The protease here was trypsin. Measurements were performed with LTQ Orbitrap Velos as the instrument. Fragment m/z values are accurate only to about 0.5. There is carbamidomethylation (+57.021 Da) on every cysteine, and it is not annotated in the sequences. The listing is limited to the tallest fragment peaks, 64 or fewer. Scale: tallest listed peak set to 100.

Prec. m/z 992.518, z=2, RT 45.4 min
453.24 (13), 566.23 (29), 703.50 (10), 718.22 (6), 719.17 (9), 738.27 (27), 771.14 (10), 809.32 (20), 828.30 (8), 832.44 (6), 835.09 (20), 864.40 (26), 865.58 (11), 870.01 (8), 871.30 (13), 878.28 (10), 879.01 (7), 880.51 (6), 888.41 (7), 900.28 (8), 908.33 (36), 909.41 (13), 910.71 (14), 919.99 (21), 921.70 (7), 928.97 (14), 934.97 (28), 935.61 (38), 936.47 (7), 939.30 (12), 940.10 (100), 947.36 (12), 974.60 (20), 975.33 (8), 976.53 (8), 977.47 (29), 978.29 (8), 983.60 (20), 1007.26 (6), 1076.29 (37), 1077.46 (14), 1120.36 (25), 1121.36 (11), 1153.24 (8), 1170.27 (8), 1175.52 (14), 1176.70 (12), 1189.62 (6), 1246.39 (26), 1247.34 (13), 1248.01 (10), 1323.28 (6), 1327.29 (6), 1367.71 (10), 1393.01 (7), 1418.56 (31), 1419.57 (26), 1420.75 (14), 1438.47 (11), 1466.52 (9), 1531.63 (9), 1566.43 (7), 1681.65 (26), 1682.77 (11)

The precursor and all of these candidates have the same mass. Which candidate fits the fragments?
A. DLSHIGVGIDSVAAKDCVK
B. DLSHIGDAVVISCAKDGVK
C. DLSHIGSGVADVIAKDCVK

Answer: B (DLSHIGDAVVISCAKDGVK). b and y ions matched in the spectrum: 10 for A, 22 for B and 8 for C.

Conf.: very strong, 99%
Explained peaks:
- b(4), 453.24
- b(5), 566.23
- b(7), 738.27
- b(8), 809.32
- y(16)++, 835.09
- y(8), 864.40
- y(8) iso1, 865.58
- y(17)++, 878.28
- b(9), 908.33
- b(9) iso1, 909.41
- y(18)++, 934.97
- y(9), 977.47
- y(9) iso1, 978.29
- p-H2O++, 983.60
- b(10), 1007.26
- y(10), 1076.29
- y(10) iso1, 1077.46
- b(11), 1120.36
- b(11) iso1, 1121.36
- y(11), 1175.52
- y(11) iso1, 1176.70
- b(12)-H2O, 1189.62
- y(12), 1246.39
- y(12) iso1, 1247.34
- b(13), 1367.71
- y(14), 1418.56
- y(14) iso1, 1419.57
- b(14), 1438.47
- y(15), 1531.63
- b(15), 1566.43
- b(16), 1681.65
- b(16) iso1, 1682.77